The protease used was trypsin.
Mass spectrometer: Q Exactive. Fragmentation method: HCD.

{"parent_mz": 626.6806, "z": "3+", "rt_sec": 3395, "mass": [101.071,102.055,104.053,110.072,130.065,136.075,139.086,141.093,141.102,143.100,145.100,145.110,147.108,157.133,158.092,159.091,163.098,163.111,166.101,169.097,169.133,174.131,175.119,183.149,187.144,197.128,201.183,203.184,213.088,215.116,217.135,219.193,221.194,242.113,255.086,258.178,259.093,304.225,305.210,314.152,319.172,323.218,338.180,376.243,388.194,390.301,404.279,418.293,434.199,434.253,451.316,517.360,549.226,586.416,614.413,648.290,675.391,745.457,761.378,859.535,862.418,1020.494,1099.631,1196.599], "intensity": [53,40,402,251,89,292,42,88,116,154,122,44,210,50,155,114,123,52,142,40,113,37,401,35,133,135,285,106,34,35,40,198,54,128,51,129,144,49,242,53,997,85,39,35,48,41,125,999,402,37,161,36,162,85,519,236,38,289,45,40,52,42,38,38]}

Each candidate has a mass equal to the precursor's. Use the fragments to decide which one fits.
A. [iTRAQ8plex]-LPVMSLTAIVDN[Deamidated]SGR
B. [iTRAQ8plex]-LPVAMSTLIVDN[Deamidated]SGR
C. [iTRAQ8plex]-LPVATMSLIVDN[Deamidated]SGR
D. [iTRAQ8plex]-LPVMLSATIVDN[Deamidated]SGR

D = [iTRAQ8plex]-LPVMLSATIVDN[Deamidated]SGR.

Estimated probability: 0.99
Labelled peaks: 104.053: imm. M, 158.092: y1-17, 169.133: int(PV-28), 175.119: y1, 197.128: int(PV), 215.116: y2-17, 305.210: intact tag, 319.172: y3, 390.301: a1, 418.293: b1, 434.199: y4, 549.226: y5, 586.416: a3, 614.413: b3, 648.290: y6, 745.457: b4, 761.378: y7, 862.418: y8, 1020.494: y10